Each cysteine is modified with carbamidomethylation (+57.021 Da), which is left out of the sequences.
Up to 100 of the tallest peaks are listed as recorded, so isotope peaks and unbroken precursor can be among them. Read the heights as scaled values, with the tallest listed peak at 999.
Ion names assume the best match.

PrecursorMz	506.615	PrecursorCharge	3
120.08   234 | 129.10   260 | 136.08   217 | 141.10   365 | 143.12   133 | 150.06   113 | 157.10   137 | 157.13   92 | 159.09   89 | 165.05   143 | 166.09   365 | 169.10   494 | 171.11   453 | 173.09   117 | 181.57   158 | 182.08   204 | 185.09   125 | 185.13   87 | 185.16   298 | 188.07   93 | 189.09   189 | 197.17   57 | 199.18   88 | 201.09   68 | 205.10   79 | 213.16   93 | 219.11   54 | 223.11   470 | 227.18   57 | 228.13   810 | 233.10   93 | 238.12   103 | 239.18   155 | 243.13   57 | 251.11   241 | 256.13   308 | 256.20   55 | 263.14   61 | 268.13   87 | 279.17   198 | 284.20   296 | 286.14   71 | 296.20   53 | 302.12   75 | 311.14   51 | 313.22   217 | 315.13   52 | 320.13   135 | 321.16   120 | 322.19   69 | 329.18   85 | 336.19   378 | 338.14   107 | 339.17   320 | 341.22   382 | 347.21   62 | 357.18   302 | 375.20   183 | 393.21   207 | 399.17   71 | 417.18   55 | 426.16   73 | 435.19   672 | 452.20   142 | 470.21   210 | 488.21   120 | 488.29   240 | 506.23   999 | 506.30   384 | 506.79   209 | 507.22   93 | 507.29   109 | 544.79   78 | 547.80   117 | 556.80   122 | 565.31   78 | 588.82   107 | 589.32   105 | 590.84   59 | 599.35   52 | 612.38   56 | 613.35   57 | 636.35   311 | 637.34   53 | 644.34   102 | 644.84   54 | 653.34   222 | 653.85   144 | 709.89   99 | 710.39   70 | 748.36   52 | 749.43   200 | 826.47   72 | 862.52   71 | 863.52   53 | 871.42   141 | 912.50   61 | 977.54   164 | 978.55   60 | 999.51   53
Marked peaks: y_1 at 166.09, y_5 at 636.35, a_2 at 185.16, imm F at 120.08, y_11++ at 653.34, y_6 at 749.43, y_8 at 977.54, y_11++ iso1 at 653.85, y_10++ at 588.82, y_10++ iso1 at 589.32, y_11-H2O++ at 644.34, y_12++ at 709.89, b_2 at 213.16, y_9-NH3++ at 544.79, y_4 at 565.31, y_7 at 862.52, y_12++ iso1 at 710.39, y_2 at 322.19, y_8 iso1 at 978.55, y_11-H2O++ iso1 at 644.84, y_3++ at 219.11, y_7 iso1 at 863.52
Best match: VLEAQDLIAKDRF
Probability correct: 0.99
Mods: none; Chemical formula: C68H112N18O21; Bonds covered: 11 of 12; Species: Homo sapiens; Observed mass: 1516.823 Da; Peptide ends: one end was not made by the enzyme

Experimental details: The sample analysed here came from Homo sapiens. The protease used was chymotrypsin. Instrument used: Orbitrap Eclipse. Fragmentation used: HCD.